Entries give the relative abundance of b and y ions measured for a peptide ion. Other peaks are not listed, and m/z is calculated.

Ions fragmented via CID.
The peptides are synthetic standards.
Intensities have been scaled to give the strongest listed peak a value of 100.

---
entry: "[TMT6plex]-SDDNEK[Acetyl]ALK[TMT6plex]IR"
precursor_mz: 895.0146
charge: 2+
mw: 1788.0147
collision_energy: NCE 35
peaks:
  - [1242.773, 100, "y8"]
  - [547.256, 89, "b3"]
  - [679.404, 66, "y9²⁺"]
  - [621.890, 54, "y8²⁺"]
  - [1357.800, 39, "y9"]
  - [999.688, 37, "y6"]
  - [807.959, 36, "b10²⁺"]
  - [432.229, 35, "b2"]
  - [790.342, 24, "b5"]
  - [829.582, 23, "y5"]
  - [1614.910, 23, "b10"]
  - [751.417, 22, "b9²⁺"]
  - [758.545, 18, "y4"]
  - [645.461, 17, "y3"]
  - [960.447, 16, "b6"]
  - [1031.484, 16, "b7"]
  - [1144.568, 13, "b8"]
  - [661.299, 10, "b4"]
  - [1128.730, 10, "y7"]
  - [1501.826, 10, "b9"]
  - [1472.827, 9, "y10"]
  - [317.202, 8, "b1"]
  - [500.347, 8, "y6²⁺"]
  - [736.917, 7, "y10²⁺"]
  - [288.203, 2, "y2"]
  - [564.869, 2, "y7²⁺"]
  - [572.788, 1, "b8²⁺"]

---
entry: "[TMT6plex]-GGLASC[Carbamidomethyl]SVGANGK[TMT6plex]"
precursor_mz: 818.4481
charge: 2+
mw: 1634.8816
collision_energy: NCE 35
peaks:
  - [675.399, 100, "y5"]
  - [774.467, 69, "y6"]
  - [1108.562, 60, "y9"]
  - [861.499, 54, "y7"]
  - [862.429, 51, "b7"]
  - [528.334, 46, "b4"]
  - [457.297, 40, "b3"]
  - [961.497, 40, "b8"]
  - [547.340, 34, "y3"]
  - [775.397, 31, "b6"]
  - [1021.530, 31, "y8"]
  - [433.297, 29, "y2"]
  - [618.377, 29, "y4"]
  - [1018.519, 29, "b9"]
  - [1089.556, 29, "b10"]
  - [1179.599, 29, "y10"]
  - [376.276, 26, "y1"]
  - [615.366, 26, "b5"]
  - [1203.599, 23, "b11"]
  - [344.213, 14, "b2"]
  - [287.192, 11, "b1"]
  - [1260.620, 11, "b12"]
  - [1349.704, 11, "y12"]
  - [590.303, 9, "y10²⁺"]
  - [646.845, 9, "y11²⁺"]
  - [1292.683, 9, "y11"]
  - [431.253, 3, "y7²⁺"]

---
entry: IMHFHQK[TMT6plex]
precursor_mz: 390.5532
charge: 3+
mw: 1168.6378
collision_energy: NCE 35
peaks:
  - [463.264, 100, "y5²⁺"]
  - [529.259, 38, "b4"]
  - [382.191, 25, "b3"]
  - [376.276, 17, "y1"]
  - [245.132, 8, "b2"]
  - [504.334, 8, "y2"]
  - [321.200, 7, "y3²⁺"]
  - [252.671, 5, "y2²⁺"]
  - [333.663, 4, "b5²⁺"]
  - [641.393, 4, "y3"]
  - [394.734, 2, "y4²⁺"]
  - [397.692, 2, "b6²⁺"]
  - [666.318, 2, "b5"]

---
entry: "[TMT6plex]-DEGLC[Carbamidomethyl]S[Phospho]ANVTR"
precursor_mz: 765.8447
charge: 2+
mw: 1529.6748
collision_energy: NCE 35
peaks:
  - [560.315, 100, "y5"]
  - [474.240, 60, "b2"]
  - [345.197, 54, "b1"]
  - [1057.450, 40, "y9"]
  - [644.345, 35, "b4"]
  - [727.313, 23, "y6"]
  - [804.376, 18, "b5"]
  - [1255.523, 18, "b9"]
  - [276.167, 17, "y2"]
  - [1156.454, 17, "b8"]
  - [489.278, 15, "y4"]
  - [531.261, 14, "b3"]
  - [1186.492, 14, "y10"]
  - [375.235, 11, "y3"]
  - [887.344, 10, "y7"]
  - [1000.428, 7, "y8"]
  - [1356.570, 7, "b10"]
  - [529.228, 3, "y9²⁺"]
  - [1042.411, 3, "b7"]

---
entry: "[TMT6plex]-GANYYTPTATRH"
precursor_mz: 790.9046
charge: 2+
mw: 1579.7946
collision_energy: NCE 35
peaks:
  - [713.370, 100, "b11²⁺"]
  - [682.363, 27, "y6"]
  - [899.446, 27, "b6"]
  - [635.335, 14, "b4"]
  - [472.272, 9, "b3"]
  - [783.411, 9, "y7"]
  - [798.398, 9, "b5"]
  - [946.474, 9, "y8"]
  - [1168.584, 9, "b9"]
  - [1097.547, 5, "b8"]
  - [1109.537, 5, "y9"]
  - [1269.631, 5, "b10"]
  - [1425.732, 5, "b11"]

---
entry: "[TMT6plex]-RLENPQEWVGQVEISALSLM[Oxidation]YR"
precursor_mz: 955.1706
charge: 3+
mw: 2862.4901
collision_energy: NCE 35
peaks:
  - [897.970, 100, "b13²⁺"]
  - [833.449, 72, "b12²⁺"]
  - [783.915, 53, "b11²⁺"]
  - [641.841, 50, "b8²⁺"]
  - [1198.614, 40, "y10"]
  - [869.455, 30, "y7"]
  - [548.801, 28, "b7²⁺"]
  - [685.334, 28, "y5"]
  - [798.418, 28, "y6"]
  - [1482.762, 28, "y13"]
  - [1069.571, 23, "y9"]
  - [1090.089, 23, "b17²⁺"]
  - [719.886, 20, "b10²⁺"]
  - [998.029, 20, "b15²⁺"]
  - [1096.595, 18, "b7"]
  - [884.459, 15, "y15²⁺"]
  - [1297.682, 15, "y11"]
  - [1345.197, 15, "b21²⁺"]
  - [839.494, 13, "b5"]
  - [1282.674, 13, "b8"]
  - [1381.743, 13, "b9"]
  - [742.441, 12, "b4"]
  - [598.302, 10, "y4"]
  - [628.398, 10, "b3"]
  - [1263.665, 10, "b20²⁺"]
  - [1581.830, 10, "y14"]
  - [1566.823, 8, "b11"]
  - [343.171, 7, "y5²⁺"]
  - [485.218, 7, "y3"]
  - [741.885, 7, "y13²⁺"]
  - [967.552, 7, "b6"]
  - [1438.764, 7, "b10"]
  - [386.271, 5, "b1"]
  - [599.810, 5, "y10²⁺"]
  - [713.374, 5, "y12²⁺"]
  - [791.419, 5, "y14²⁺"]
  - [1013.009, 5, "y17²⁺"]
  - [1425.741, 5, "y12"]
  - [338.182, 3, "y2"]
  - [371.724, 3, "b4²⁺"]
  - [535.289, 3, "y9²⁺"]
  - [691.375, 3, "b9²⁺"]
  - [1183.078, 3, "y20²⁺"]
  - [1190.147, 3, "b19²⁺"]
  - [1239.620, 3, "y21²⁺"]
  - [1665.891, 3, "b12"]
  - [1767.910, 3, "y15"]
  - [314.703, 2, "b3²⁺"]
  - [399.713, 2, "y6²⁺"]
  - [478.747, 2, "y8²⁺"]
  - [499.355, 2, "b2"]
  - [649.345, 2, "y11²⁺"]

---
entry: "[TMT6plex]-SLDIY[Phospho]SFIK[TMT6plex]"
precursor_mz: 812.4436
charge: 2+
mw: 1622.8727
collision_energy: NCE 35
peaks:
  - [545.313, 100, "b3"]
  - [1079.574, 75, "y6"]
  - [376.276, 42, "y1"]
  - [1194.601, 30, "y7"]
  - [1248.611, 30, "b8"]
  - [966.490, 22, "y5"]
  - [430.286, 21, "b2"]
  - [658.397, 19, "b4"]
  - [723.460, 16, "y4"]
  - [489.360, 14, "y2"]
  - [317.202, 13, "b1"]
  - [1135.527, 12, "b7"]
  - [636.428, 10, "y3"]
  - [1307.685, 9, "y8"]
  - [901.427, 8, "b5"]
  - [988.459, 4, "b6"]

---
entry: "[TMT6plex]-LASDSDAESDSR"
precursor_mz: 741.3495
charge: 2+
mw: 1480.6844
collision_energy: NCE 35
peaks:
  - [1220.548, 100, "b10"]
  - [262.151, 45, "y2"]
  - [664.290, 44, "y6"]
  - [818.409, 41, "b6"]
  - [616.350, 38, "b4"]
  - [866.349, 30, "y8"]
  - [1018.489, 21, "b8"]
  - [1068.408, 15, "y10"]
  - [1139.445, 11, "y11"]
  - [464.210, 10, "y4"]
  - [343.254, 8, "b1"]
  - [414.291, 7, "b2"]
  - [703.382, 7, "b5"]
  - [889.446, 7, "b7"]
  - [501.323, 6, "b3"]
  - [534.707, 6, "y10²⁺"]
  - [1307.580, 5, "b11"]
  - [377.178, 4, "y3"]
  - [593.253, 4, "y5"]
  - [779.317, 4, "y7"]
  - [1105.521, 4, "b9"]
  - [433.678, 3, "y8²⁺"]
  - [981.376, 3, "y9"]
  - [491.191, 2, "y9²⁺"]
  - [570.226, 2, "y11²⁺"]

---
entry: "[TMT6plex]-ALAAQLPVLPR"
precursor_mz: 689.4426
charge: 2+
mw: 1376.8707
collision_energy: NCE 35
peaks:
  - [797.508, 100, "b6"]
  - [964.594, 74, "y9"]
  - [581.377, 71, "y5"]
  - [893.557, 62, "y8"]
  - [414.291, 59, "b2"]
  - [485.328, 58, "b3"]
  - [1077.678, 54, "y10"]
  - [301.207, 49, "b1"]
  - [556.366, 46, "b4"]
  - [822.520, 31, "y7"]
  - [1106.714, 30, "b9"]
  - [993.629, 25, "b8"]
  - [894.561, 21, "b7"]
  - [684.424, 20, "b5"]
  - [272.172, 16, "y2"]
  - [694.461, 14, "y6"]
  - [385.256, 8, "y3"]
  - [484.324, 7, "y4"]
  - [1203.766, 2, "b10"]

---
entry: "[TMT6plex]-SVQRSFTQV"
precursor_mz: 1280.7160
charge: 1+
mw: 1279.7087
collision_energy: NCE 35
peaks:
  - [1163.637, 100, "b8"]
  - [700.430, 41, "b4"]
  - [1035.578, 33, "b7"]
  - [544.329, 23, "b3"]
  - [964.521, 15, "y8"]
  - [865.453, 13, "y7"]
  - [737.394, 12, "y6"]
  - [787.462, 12, "b5"]
  - [934.531, 12, "b6"]
  - [416.271, 11, "b2"]